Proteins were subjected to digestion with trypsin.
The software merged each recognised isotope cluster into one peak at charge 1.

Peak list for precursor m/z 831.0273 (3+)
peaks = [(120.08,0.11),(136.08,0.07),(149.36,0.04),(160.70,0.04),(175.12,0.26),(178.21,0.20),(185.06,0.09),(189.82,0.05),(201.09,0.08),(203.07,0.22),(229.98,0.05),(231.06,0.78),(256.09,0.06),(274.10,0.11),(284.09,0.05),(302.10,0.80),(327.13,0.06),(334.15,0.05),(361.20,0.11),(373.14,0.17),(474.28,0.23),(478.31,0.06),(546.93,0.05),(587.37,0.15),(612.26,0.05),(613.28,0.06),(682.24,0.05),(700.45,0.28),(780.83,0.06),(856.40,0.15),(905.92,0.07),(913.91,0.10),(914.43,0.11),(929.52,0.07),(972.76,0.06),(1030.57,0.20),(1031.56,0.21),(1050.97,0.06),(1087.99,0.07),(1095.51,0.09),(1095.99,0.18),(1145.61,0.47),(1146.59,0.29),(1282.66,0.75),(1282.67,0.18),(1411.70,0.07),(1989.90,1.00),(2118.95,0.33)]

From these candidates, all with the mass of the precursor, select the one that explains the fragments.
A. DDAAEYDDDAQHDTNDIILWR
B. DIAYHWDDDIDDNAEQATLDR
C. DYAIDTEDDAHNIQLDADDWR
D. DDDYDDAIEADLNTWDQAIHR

Answer: A (DDAAEYDDDAQHDTNDIILWR).

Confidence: 99%
Fragment assignments:
136.08  Y immonium
175.12  y1
201.09  AE internal
203.07  a2
231.06  b2
274.10  a3
284.09  b3-H2O
302.10  b3
361.20  y2
373.14  b4
474.28  y3
587.37  y4
700.45  y5
856.40  y14^2+
913.91  y15^2+
929.52  y7
1030.57  y8
1050.97  y17-H2O^2+
1095.51  y18^2+
1145.61  y9
1282.66  y10
1989.90  y16
2118.95  y17